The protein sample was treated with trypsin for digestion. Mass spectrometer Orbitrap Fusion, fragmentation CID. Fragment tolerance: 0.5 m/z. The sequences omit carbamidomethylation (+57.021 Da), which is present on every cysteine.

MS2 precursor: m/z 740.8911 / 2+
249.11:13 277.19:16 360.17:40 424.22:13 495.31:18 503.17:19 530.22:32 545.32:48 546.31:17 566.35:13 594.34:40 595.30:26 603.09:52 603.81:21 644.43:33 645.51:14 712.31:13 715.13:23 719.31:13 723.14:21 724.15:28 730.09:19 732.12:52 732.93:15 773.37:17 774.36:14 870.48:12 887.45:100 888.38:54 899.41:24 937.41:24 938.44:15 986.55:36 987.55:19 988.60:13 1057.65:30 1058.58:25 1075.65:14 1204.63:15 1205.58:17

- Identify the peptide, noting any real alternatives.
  {"YLFAVNENGLGQR": "99%"}

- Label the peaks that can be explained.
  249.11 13 a2
277.19 16 b2
360.17 40 y3
424.22 13 b3
495.31 18 b4
503.17 19 unknown
530.22 32 y5
545.32 48 unknown
546.31 17 unknown
566.35 13 a5
594.34 40 b5
595.30 26 unknown
603.09 52 y11 2+
603.81 21 unknown
644.43 33 y6
645.51 14 y6 iso1
712.31 13 unknown
715.13 23 unknown
719.31 13 unknown
723.14 21 unknown
724.15 28 unknown
730.09 19 unknown
732.12 52 prec-H2O 2+
732.93 15 unknown
773.37 17 y7
774.36 14 unknown
870.48 12 y8-NH3
887.45 100 y8
888.38 54 y8 iso1
899.41 24 unknown
937.41 24 unknown
938.44 15 unknown
986.55 36 y9
987.55 19 y9 iso1
988.60 13 unknown
1057.65 30 y10
1058.58 25 y10 iso1
1075.65 14 unknown
1204.63 15 y11
1205.58 17 unknown

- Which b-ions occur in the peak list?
  b2, b3, b4 and b5.

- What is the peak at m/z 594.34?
  Peak m/z 594.34 -> b5: the first 5 residues (YLFAV), charge 1+.

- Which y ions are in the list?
  y3, y5, y6, y7, y8, y9, y10 and y11.

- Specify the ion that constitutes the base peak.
  The m/z 887.45 peak is y8, meaning the last 8 residues (NENGLGQR), charge 1+.